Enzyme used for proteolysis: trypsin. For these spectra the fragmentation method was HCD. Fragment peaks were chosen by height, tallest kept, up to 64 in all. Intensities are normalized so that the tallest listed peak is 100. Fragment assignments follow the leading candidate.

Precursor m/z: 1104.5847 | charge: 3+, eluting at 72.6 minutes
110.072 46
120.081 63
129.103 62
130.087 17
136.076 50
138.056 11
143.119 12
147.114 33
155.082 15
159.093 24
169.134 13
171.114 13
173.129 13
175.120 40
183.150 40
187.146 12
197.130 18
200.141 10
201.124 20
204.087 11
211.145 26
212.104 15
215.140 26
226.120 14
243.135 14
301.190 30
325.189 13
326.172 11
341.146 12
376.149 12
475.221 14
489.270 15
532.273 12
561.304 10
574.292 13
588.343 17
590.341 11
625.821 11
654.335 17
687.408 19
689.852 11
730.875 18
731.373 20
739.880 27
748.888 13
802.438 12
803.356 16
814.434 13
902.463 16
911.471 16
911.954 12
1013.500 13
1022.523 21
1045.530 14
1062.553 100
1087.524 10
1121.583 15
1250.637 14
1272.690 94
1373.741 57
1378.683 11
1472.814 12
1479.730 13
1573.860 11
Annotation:
imm. F	120.081
y1-H2O	129.103
y1-NH3	130.087
imm. Y	136.076
y1	147.114
GP internal	155.082
PV-CO internal	169.134
TV-CO internal	173.129
PI-CO internal	183.150
TL-CO internal	187.146
PV internal	197.130
TV internal	201.124
PI internal	211.145
TL internal	215.140
b2	226.120
LE internal	243.135
b3	325.189
PYDV internal	475.221
y4	489.270
b11-NH3^2	561.304
PYDVV internal	574.292
y5	588.343
b12-NH3^2	625.821
b13-NH3^2	654.335
y6	687.408
b14-NH3^2	689.852
b15-H2O^2	739.880
b15^2	748.888
y7	802.438
b18-H2O^2	911.471
b18-NH3^2	911.954
b10-NH3	1022.523
y9-NH3	1045.530
y9	1062.553
b11-NH3	1121.583
b12-NH3	1250.637
y11	1272.690
y12	1373.741
b14-NH3	1378.683
y13	1472.814
b15-NH3	1479.730
y14	1573.860
Sequences that fit:
- QPVGPKPGFMVEGATLETVTPIPYDVVNDLK (fairly high)
Modifications: none; Formula: C151H239N35O46S; Intensity explained: 73%